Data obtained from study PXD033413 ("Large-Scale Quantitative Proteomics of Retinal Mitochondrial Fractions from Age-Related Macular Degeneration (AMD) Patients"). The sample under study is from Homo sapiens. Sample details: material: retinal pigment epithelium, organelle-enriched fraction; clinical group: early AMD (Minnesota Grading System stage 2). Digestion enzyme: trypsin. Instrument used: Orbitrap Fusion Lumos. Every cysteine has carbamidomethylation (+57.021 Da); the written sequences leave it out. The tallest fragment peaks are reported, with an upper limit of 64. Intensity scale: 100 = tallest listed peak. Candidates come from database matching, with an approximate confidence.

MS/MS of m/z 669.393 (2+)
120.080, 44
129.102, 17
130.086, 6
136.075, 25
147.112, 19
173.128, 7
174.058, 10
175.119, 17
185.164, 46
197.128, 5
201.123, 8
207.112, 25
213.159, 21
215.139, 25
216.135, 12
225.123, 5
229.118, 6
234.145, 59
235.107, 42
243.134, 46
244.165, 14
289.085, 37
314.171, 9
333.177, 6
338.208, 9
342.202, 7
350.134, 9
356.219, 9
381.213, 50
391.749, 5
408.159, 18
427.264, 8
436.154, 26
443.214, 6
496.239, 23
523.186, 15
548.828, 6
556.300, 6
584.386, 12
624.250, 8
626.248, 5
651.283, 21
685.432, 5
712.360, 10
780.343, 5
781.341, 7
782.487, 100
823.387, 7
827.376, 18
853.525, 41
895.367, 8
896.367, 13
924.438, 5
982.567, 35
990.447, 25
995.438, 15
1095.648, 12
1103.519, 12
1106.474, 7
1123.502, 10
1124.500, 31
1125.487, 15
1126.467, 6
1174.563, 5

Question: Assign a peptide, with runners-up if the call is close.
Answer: ELLEAPTPALKR
Match probability: 99%

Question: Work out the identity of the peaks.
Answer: 175.119 -> y1, 584.386 -> y5, 685.432 -> y6, 782.487 -> y7, 391.749 -> y7 2+, 853.525 -> y8, 427.264 -> y8 2+, 982.567 -> y9, 1095.648 -> y10, 243.134 -> b2, 356.219 -> b3, 556.300 -> b5, 225.123 -> b2-H2O, 338.208 -> b3-H2O, 215.139 -> a2, 314.171 -> internal LEA